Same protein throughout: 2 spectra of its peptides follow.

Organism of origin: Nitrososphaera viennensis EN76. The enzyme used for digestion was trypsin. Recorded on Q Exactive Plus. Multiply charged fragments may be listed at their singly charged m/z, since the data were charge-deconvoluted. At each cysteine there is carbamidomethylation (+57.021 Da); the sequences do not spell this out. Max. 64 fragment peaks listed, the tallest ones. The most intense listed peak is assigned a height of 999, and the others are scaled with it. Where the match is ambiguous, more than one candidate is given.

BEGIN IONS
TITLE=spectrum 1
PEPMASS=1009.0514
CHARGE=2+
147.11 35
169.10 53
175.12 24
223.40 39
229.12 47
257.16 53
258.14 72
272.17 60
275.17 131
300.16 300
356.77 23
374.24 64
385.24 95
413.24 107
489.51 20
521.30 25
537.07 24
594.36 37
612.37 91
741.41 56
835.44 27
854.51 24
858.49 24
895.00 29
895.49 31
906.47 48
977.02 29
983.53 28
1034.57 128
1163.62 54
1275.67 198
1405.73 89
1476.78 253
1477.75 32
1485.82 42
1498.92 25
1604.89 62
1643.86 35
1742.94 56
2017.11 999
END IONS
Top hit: LDALKAEIEKAGGEAFVQK
Confidence: very strong
Assigned peaks: y1 147.11 | b2 229.12 | y2-H2O 257.16 | y2-NH3 258.14 | y2 275.17 | b3 300.16 | y3 374.24 | a4 385.24 | b4 413.24 | y4 521.30 | b6-H2O 594.36 | b6 612.37 | b7 741.41 | y8 835.44 | b8 854.51 | y17^2+ 895.00 | y9 906.47 | b9 983.53 | y10 1034.57 | y11 1163.62 | y13 1405.73 | y14 1476.78 | y15 1604.89 | b16 1643.86 | b17 1742.94 | prec 2017.11

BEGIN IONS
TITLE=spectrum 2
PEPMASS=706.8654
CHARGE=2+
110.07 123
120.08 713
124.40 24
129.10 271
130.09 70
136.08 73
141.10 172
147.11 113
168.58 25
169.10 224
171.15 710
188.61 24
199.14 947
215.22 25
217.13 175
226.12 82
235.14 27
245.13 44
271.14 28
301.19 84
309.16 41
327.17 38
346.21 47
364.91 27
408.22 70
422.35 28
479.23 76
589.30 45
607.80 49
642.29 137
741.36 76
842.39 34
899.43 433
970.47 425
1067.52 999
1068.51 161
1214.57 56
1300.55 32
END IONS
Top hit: VVFPAGTVYCATK
Confidence: very strong
Assigned peaks: imm. F 120.08 | y1-H2O 129.10 | y1-NH3 130.09 | imm. Y 136.08 | int PA-CO 141.10 | y1 147.11 | int PA 169.10 | a2 171.15 | b2 199.14 | int FP-CO 217.13 | int PAG 226.12 | int FP 245.13 | y3-H2O 301.19 | int PAGT 327.17 | b3 346.21 | y4 479.23 | int PAGTVY 589.30 | y11^2+ 607.80 | y5 642.29 | y6 741.36 | y7 842.39 | y8 899.43 | y9 970.47 | y10 1067.52 | y11 1214.57

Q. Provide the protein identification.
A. Putative oxidoreductase, short chain dehydrogenase/reductase family (NVIE_018500, A0A060HKU4).

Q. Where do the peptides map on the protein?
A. LDALKAEIEKAGGEAFVQK (43-61), VVFPAGTVYCATK (147-159).

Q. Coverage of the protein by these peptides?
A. The sequence coverage is 32 of 248 residues, equal to 13%.